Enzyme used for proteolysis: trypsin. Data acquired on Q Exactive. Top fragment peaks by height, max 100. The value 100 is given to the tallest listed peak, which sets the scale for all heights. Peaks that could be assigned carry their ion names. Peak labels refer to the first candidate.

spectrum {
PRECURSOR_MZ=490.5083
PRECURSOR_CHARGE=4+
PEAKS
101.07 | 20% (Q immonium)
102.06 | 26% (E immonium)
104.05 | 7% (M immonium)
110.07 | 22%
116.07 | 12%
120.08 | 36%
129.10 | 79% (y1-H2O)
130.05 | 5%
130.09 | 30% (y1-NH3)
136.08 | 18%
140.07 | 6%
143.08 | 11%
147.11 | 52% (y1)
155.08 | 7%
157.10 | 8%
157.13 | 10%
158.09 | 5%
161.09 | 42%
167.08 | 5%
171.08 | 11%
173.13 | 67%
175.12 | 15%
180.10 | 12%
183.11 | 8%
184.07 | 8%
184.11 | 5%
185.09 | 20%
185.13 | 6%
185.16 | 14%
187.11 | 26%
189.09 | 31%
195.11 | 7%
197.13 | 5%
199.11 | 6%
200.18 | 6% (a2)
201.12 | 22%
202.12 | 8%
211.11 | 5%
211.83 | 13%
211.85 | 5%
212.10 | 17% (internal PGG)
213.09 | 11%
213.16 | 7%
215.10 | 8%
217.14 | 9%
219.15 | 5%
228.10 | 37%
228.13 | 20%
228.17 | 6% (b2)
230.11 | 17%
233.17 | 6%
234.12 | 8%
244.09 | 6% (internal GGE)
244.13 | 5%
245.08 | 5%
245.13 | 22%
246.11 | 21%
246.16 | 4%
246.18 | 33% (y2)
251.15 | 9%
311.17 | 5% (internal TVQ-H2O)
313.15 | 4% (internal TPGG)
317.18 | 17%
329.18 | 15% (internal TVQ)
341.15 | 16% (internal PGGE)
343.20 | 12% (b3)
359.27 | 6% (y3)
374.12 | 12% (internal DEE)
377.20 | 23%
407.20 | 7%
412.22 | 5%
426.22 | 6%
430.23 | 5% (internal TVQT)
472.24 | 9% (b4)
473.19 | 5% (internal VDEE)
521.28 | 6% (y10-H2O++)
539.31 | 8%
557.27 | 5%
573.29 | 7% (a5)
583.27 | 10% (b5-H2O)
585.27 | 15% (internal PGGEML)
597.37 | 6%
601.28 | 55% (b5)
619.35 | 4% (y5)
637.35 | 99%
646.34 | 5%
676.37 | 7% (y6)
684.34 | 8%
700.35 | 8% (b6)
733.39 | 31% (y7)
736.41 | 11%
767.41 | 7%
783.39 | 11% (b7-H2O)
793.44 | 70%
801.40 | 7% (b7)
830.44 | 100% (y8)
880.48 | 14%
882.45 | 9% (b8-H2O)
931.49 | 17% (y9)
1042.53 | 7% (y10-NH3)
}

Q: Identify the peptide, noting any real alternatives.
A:
1) KVDEEVTVQTPGGEMLVK (very high)

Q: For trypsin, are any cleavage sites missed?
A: The number of missed sites is 1: after K1.